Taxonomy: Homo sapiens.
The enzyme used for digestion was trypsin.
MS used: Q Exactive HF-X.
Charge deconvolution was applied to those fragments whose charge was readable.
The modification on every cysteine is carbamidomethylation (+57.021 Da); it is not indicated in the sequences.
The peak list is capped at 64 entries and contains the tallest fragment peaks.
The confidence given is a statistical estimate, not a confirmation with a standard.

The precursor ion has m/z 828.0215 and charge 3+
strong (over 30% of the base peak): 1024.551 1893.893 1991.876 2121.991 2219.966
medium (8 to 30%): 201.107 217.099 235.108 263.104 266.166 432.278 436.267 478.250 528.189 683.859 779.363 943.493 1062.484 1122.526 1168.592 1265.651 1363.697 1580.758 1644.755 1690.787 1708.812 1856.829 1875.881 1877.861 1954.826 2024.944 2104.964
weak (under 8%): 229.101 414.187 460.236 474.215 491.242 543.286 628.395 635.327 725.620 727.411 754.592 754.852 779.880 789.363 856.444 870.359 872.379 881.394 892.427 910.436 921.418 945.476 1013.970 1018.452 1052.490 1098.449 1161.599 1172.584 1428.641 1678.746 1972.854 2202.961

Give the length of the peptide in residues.
Its length is 21 residues.

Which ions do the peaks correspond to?
201.107 -> int. PM-28, 229.101 -> int. PM, 235.108 -> a2, 263.104 -> b2, 266.166 -> y2, 460.236 -> y4-18, 478.250 -> y4, 1024.551 -> y9-98, 1122.526 -> y9, 1161.599 -> y10-98, 1580.758 -> y14-98, 1678.746 -> y14, 1708.812 -> y15-98, 1893.893 -> y17-98, 1991.876 -> y17, 2024.944 -> y18-98, 2121.991 -> y19-98, 2202.961 -> y19-17, 2219.966 -> y19

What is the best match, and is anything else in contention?
FDPMGQQTCSAHPAR(+6)FS(ph)PDDK(+4) [99%]

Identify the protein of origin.
H/ACA ribonucleoprotein complex subunit 3 (NOP10, Q9NPE3), residues 20 to 40.

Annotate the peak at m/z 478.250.
At m/z 478.250: y4, corresponding to the last 4 residues (PDDK), charge 1+.